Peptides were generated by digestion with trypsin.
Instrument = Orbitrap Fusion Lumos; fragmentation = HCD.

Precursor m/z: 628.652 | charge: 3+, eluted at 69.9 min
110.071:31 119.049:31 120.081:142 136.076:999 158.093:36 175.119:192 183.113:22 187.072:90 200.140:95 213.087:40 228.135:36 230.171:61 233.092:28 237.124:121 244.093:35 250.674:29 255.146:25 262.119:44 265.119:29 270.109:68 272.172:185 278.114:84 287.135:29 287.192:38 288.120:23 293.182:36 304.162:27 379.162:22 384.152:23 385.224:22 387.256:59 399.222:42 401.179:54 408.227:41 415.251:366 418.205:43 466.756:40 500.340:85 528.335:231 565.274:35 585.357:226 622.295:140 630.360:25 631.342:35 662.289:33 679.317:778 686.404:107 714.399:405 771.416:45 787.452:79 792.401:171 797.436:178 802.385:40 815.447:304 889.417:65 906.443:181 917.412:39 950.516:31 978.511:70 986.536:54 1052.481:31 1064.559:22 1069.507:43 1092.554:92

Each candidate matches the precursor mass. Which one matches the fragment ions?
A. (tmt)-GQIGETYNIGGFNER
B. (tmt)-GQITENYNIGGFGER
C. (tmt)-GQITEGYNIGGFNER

Selected: A, (tmt)-GQIGETYNIGGFNER. Matched b and y ions by option: 17 for A, 7 for B and 15 for C.

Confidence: 0.99
Assignments:
m/z 175.119: y1 +R
m/z 304.162: y2 +E
m/z 418.205: y3 +N
m/z 565.274: y4 +F
m/z 622.295: y5 +G
m/z 679.317: y6 +G
m/z 792.401: y7 +I
m/z 906.443: y8 +N
m/z 1069.507: y9 +Y
m/z 287.192: b1 +(tmt)-G
m/z 415.251: b2 +Q
m/z 528.335: b3 +I
m/z 585.357: b4 +G
m/z 714.399: b5 +E
m/z 815.447: b6 +T
m/z 978.511: b7 +Y
m/z 1092.554: b8 +N
m/z 158.093: y1-NH3
m/z 287.135: y2-NH3
m/z 401.179: y3-NH3
m/z 662.289: y6-NH3
m/z 889.417: y8-NH3
m/z 1052.481: y9-NH3
m/z 797.436: b6-H2O
m/z 387.256: a2
m/z 500.340: a3
m/z 686.404: a5
m/z 787.452: a6
m/z 950.516: a7
m/z 1064.559: a8
m/z 187.072: GE internal
m/z 200.140: NI-CO internal
m/z 228.135: NI internal
m/z 237.124: TY-CO internal
m/z 244.093: NE internal
m/z 262.119: FN internal
m/z 265.119: TY internal
m/z 270.109: GET-H2O internal
m/z 278.114: YN internal
m/z 288.120: GET internal
m/z 379.162: TYN internal
m/z 120.081: immonium F
m/z 136.076: immonium Y
m/z 230.171: tag ion